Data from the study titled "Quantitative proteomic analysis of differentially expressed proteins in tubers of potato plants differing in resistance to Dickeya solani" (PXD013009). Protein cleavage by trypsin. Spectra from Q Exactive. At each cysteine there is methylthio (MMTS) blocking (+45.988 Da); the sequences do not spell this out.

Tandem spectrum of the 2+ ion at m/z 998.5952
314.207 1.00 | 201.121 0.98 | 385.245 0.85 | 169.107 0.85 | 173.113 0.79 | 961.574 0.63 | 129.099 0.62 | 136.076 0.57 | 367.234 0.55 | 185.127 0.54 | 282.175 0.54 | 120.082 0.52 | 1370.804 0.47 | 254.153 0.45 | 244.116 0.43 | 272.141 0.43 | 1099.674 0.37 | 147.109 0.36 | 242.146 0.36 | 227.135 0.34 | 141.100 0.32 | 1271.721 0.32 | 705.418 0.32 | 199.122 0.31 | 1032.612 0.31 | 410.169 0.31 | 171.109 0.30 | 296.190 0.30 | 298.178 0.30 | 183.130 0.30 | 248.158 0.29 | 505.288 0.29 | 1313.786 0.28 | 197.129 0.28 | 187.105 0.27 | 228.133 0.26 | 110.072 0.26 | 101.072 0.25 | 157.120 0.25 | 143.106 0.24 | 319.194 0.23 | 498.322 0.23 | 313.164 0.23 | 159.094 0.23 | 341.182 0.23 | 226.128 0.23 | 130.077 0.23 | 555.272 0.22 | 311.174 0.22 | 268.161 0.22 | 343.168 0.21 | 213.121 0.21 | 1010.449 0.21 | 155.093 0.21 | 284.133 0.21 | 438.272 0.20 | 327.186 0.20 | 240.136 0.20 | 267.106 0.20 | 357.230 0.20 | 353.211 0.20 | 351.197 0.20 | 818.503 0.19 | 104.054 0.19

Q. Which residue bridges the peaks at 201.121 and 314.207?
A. For a gap of 113.086, the match is leucine or isoleucine (L/I), with residue mass 113.084.

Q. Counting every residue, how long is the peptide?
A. A total of 19 residues.

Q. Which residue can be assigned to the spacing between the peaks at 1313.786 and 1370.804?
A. For a gap of 57.018, the match is glycine (G), with residue mass 57.021.

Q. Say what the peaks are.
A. 248.158 y2, 961.574 y8, 1032.612 y9, 1313.786 y12, 1370.804 y13, 201.121 b2, 314.207 b3, 385.245 b4, 498.322 b5, 367.234 b4-H2O, 240.136 int(AAP), 438.272 int(PVLQ), 101.072 imm. Q, 136.076 imm. Y

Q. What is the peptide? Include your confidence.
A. SLLALQGPLAAPVLQYLTK - near certain, 99%